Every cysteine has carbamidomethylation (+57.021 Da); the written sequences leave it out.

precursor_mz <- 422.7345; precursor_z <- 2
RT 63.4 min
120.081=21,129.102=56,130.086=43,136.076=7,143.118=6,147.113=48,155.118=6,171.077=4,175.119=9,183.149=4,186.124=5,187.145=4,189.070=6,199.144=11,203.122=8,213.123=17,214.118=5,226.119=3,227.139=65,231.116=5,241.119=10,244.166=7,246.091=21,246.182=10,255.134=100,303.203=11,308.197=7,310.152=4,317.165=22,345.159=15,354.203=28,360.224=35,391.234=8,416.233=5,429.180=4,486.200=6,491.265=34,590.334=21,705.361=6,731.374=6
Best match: (+26)-LDVMGGVK
Estimated confidence: 90%
Modifications: an acetaldehyde adduct on the N-terminus
Explained intensity: 75%
Bonds covered: 7 of 7
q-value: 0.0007
Protein's organism: Treponema denticola
Fragment annotation:
129.102,y1-H2O
130.086,y1-NH3
147.113,y1
189.070,int(MG)
203.122,int(VM-CO)
214.118,int(GGV)
227.139,a2
231.116,int(VM)
246.091,int(MGG)
246.182,y2
255.134,b2
303.203,y3
345.159,int(VMGG)
354.203,b3
360.224,y4
491.265,y5
590.334,y6
705.361,y7

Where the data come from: Sampled organism(s): Treponema denticola ATCC 35405. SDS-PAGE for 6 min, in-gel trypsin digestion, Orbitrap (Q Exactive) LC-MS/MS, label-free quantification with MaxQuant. Sample conditions: strain: ATCC 35405. Digest: trypsin. Data were collected with HCD fragmentation on Q Exactive.